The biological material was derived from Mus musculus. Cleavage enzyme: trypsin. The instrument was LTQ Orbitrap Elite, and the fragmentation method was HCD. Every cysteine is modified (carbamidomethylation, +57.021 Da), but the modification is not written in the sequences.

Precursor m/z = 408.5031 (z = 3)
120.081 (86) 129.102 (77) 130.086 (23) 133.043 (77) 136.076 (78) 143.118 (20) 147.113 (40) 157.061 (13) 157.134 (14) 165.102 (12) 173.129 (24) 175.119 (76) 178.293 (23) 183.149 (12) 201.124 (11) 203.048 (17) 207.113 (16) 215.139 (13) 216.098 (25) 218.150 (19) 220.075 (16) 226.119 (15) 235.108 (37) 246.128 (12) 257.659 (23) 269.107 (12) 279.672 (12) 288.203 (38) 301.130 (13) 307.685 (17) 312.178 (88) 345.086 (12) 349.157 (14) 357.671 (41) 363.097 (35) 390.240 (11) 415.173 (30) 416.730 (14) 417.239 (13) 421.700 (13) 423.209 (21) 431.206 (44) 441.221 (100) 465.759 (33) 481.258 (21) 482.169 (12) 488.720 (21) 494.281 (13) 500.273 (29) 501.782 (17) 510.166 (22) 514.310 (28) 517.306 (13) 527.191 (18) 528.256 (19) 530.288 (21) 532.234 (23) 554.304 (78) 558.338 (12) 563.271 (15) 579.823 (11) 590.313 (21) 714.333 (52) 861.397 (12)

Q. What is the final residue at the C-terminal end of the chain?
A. Arginine, R.

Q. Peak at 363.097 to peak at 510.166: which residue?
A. Taking the difference yields 147.069, in agreement with phenylalanine (F), residue mass 147.068.

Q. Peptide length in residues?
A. Length: 9 residues.

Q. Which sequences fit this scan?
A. {"CSDFCIEHR": 0.99}

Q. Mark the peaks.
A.
y1 +R 175.119
y2 +H 312.178
y3 +E 441.221
y4 +I 554.304
y5 +C 714.333
y5^2+ 357.671
y6 +F 861.397
y6^2+ 431.206
y7^2+ +D 488.720
y8^2+ +S 532.234
b3 +CSD 363.097
b4 +F 510.166
y3-18 423.209
y5-17^2+ 349.157
b3-18 345.086
a1 133.043
a2 220.075
a4 482.169
F immonium 120.081

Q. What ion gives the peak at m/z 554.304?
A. That's y4 at m/z 554.304, in other words the last 4 residues (IEHR), charge 1+.

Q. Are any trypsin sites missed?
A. It has none.